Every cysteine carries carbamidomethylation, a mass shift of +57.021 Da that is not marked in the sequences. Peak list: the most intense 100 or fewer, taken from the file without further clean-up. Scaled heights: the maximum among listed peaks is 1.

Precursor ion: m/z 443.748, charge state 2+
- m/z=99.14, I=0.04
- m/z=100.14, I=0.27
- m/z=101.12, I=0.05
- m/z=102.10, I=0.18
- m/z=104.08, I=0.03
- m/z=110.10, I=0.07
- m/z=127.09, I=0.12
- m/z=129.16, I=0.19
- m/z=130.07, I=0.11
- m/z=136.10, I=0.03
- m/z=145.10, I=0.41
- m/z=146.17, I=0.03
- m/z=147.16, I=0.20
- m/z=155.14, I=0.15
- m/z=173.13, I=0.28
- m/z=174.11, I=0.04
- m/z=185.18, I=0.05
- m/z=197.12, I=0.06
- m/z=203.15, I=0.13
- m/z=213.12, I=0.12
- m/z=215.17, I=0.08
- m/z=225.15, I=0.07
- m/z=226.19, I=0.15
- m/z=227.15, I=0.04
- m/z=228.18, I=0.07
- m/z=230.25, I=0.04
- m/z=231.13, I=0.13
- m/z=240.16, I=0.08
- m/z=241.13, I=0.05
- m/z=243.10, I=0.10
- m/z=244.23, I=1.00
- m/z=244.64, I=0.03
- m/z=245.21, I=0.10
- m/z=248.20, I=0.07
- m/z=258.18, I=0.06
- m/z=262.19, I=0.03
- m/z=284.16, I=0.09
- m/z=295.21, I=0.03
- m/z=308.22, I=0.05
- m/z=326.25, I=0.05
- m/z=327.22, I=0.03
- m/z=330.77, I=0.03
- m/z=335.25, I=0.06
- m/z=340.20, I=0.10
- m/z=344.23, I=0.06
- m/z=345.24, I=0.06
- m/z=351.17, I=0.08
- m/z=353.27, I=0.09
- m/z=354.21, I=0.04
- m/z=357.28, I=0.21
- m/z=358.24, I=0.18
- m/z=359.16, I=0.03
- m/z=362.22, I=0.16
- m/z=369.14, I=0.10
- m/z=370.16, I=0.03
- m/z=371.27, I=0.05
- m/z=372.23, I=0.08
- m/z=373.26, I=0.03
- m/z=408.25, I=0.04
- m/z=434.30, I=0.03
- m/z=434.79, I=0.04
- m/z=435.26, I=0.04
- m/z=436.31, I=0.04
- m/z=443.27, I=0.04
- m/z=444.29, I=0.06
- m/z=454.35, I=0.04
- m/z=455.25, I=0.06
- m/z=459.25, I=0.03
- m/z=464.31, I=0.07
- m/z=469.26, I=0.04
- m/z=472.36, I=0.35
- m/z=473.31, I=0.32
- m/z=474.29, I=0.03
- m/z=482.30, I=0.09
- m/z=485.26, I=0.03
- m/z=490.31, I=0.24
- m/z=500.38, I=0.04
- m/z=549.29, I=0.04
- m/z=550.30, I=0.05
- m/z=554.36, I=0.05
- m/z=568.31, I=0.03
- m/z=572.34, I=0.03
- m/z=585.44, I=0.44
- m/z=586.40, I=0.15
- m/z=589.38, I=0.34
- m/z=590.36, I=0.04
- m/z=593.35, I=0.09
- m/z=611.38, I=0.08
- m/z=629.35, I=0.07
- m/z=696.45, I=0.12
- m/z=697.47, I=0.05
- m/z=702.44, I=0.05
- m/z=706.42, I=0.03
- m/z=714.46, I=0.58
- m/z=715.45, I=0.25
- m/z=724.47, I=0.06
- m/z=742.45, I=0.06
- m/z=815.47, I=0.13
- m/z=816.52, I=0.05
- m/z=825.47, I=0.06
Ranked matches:
#1 ATELDLPK [99%]
Mods: none | Chemical formula: C39H67N9O14 | Bond coverage: 7 of 7 | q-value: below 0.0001 | From protein: Uncharacterized protein (Nmar_0999, A9A3G3) | Protein's organism: Nitrosopumilus maritimus
Labelled peaks: y2 (244.23) | y6 (714.46) | y5 (585.44) | a2 (145.10) | y4 (472.36) | b2 (173.13) | y6 M+1 (715.45) | y3 (357.28) | y1 (147.16) | y1-H2O (129.16) | y2-H2O (226.19) | b2-H2O (155.14) | y5 M+1 (586.40) | y7 (815.47) | y6-H2O (696.45) | b3-H2O (284.16) | y4-NH3 (455.25) | y7 M+1 (816.52) | y4-H2O (454.35)

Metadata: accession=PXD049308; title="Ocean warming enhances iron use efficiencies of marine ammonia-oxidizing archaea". Taxonomy: Nitrosopumilus maritimus SCM1. Mid-exponential cells; proteins extracted by modified bead-beating method, trypsin digested; LC-MS/MS on Dionex nanoLC coupled to Thermo Orbitrap Fusion. Recorded for this sample: strain: SCM1; material: whole cells; medium: trace metal clean medium with 1 mM ammonia. The digesting enzyme was trypsin. Recorded on Orbitrap Fusion. Low-resolution MS/MS; allow 0.5 m/z on fragment masses.